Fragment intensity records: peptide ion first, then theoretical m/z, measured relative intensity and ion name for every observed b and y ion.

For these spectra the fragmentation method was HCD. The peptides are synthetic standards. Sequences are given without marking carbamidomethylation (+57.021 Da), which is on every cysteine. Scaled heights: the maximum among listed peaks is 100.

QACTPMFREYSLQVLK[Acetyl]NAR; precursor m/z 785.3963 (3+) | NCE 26
1113.562 10 [y18 2+]; 1078.043 54 [y17 2+]; 1070.632 3 [y9]; 998.028 34 [y16 2+]
947.504 100 [y15 2+]; 898.977 7 [y14 2+]; 870.516 21 [y7]; 833.457 11 [y13 2+]
806.866 2 [b13 2+]; 759.923 7 [y12 2+]; 742.457 26 [y6]; 643.389 29 [y5]
530.305 14 [y4]; 461.181 3 [b4]; 371.732 2 [y6 2+]; 360.199 7 [y3]
360.134 5 [b3]; 322.198 3 [y5 2+]; 200.103 9 [b2]; 175.119 2 [y1]

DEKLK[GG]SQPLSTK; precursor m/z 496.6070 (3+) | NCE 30
943.484 4 [b7]; 815.426 4 [b6]; 760.420 19 [y7]; 728.394 9 [b5]
686.893 8 [y11 2+]; 673.388 5 [y6]; 622.372 21 [y10 2+]; 545.329 100 [y5]
501.783 4 [y8 2+]; 486.256 14 [b4]; 472.246 12 [b7 2+]; 448.277 9 [y4]
408.217 3 [b6 2+]; 373.172 7 [b3]; 364.701 10 [b5 2+]; 335.193 21 [y3]
273.168 25 [y5 2+]; 248.160 6 [y2]; 245.077 12 [b2]; 147.113 14 [y1]

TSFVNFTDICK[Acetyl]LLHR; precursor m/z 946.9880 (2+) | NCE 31
1557.821 14 [y12]; 1458.752 89 [y11]; 1344.709 59 [y10]; 1197.641 100 [y9]
1096.593 65 [y8]; 981.566 46 [y7]; 868.482 53 [y6]; 852.948 5 [y13 2+]
779.414 11 [y12 2+]; 729.880 25 [y11 2+]; 708.452 13 [y5]; 696.335 4 [b6]
672.858 5 [y10 2+]; 599.324 6 [y9 2+]; 538.346 13 [y4]; 435.224 10 [b4]
425.262 28 [y3]; 336.155 43 [b3]; 312.178 31 [y2]; 189.087 11 [b2]
175.119 30 [y1]

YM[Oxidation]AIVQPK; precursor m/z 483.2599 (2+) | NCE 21
802.449 7 [y7]; 722.354 7 [b6]; 655.414 100 [y6]; 584.377 17 [y5]
495.227 7 [b4]; 471.293 17 [y4]; 401.728 10 [y7 2+]; 382.143 13 [b3]
372.224 3 [y3]; 311.106 33 [b2]; 244.166 17 [y2]

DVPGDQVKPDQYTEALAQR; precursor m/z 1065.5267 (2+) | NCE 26
1419.723 3 [y12]; 1291.628 22 [y11]; 1079.548 6 [y9]; 1051.505 4 [b10]
1008.013 27 [y18 2+]; 958.479 100 [y17 2+]; 951.489 2 [y8]; 881.442 1 [y15 2+]
839.426 1 [b8]; 823.928 10 [y14 2+]; 788.426 2 [y7]; 711.331 7 [b7]
710.365 4 [y12 2+]; 612.262 3 [b6]; 558.336 3 [y5]; 374.215 2 [y3]
175.119 2 [y1]